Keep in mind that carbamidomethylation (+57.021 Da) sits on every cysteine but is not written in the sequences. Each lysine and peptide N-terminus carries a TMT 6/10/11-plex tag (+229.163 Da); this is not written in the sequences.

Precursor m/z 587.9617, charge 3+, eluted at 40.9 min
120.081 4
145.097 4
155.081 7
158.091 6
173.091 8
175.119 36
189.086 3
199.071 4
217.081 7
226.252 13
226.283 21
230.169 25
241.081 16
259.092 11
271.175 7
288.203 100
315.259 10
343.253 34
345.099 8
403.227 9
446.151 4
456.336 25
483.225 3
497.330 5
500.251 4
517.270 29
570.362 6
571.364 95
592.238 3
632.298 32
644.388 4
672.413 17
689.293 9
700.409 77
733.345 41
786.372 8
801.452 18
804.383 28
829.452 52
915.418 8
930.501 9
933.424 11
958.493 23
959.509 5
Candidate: LLDEEEATDNDLR (99%)
Formula: C70[13C]4H121N18[15N]O30
Calculated mass: 1760.8631 Da
Mass error: +0.1 ppm
Protein: Programmed cell death 6-interacting protein (PDCD6IP, Q8WUM4)
Observed mass: 1760.863 Da
Ions assigned: y1 +R (175.119) | y2 +L (288.203) | y3 +D (403.227) | y4 +N (517.270) | y5 +D (632.298) | y6 +T (733.345) | y7 +A (804.383) | y8 +E (933.424) | b1 +L (343.253) | b2 +L (456.336) | b3 +D (571.364) | b4 +E (700.409) | b5 +E (829.452) | b6 +E (958.493) | y1-NH3 (158.091) | y2-NH3 (271.175) | y7-H2O (786.372) | y8-H2O (915.418) | a1 (315.259) | a4 (672.413) | a5 (801.452) | a6 (930.501) | int. AT-CO (145.097) | int. AT-H2O (155.081) | int. AT (173.091) | int. TD-CO (189.086) | int. TD-H2O (199.071) | int. TD (217.081) | int. EE-H2O (241.081) | int. EE (259.092) | int. TDND (446.151) | cleaved tag (230.169)

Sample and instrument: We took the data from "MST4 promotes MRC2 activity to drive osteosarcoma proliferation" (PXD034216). The sample was prepared from Homo sapiens. The sample: strain: SaOS-2; material: osteosarcoma cells; tmt mix: MST4 overexpression and empty vector control, three replicates each. Enzyme: trypsin. The peptide ions were fragmented by HCD; the mass spectrometer was Orbitrap Fusion.